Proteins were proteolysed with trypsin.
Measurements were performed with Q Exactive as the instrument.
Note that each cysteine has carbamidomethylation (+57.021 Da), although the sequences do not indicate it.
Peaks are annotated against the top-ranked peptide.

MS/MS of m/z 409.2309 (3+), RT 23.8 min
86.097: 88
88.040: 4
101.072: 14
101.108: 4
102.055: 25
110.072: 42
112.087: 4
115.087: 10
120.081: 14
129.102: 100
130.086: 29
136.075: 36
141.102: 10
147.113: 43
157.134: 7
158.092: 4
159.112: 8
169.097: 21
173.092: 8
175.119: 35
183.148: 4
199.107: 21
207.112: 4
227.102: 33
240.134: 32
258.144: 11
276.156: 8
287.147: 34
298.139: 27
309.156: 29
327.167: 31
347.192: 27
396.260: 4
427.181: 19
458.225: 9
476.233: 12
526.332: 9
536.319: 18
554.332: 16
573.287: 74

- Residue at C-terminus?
  Lysine, symbol K.

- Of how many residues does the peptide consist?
  Length: 12 residues.

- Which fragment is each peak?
  y1-H2O at 129.102, y5 at 573.287, y1 at 147.113, y5^2+ at 287.147, int PAA at 240.134, int PAAS at 327.167, y1-NH3 at 130.086, int PEA at 298.139, y3 at 347.192, imm(E) at 102.055, int PEAE at 427.181, b6-H2O at 536.319, b6 at 554.332, y4 at 476.233, y2-H2O at 258.144, y4-H2O at 458.225, a6 at 526.332, y2 at 276.156, b4 at 396.260, a1 at 101.108

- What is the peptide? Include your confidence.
  KVPAASVPEAEK
How sure: 99%
Next best: -

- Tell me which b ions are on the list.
  b4 and b6.

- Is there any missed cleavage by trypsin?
  Missed after K1; count 1.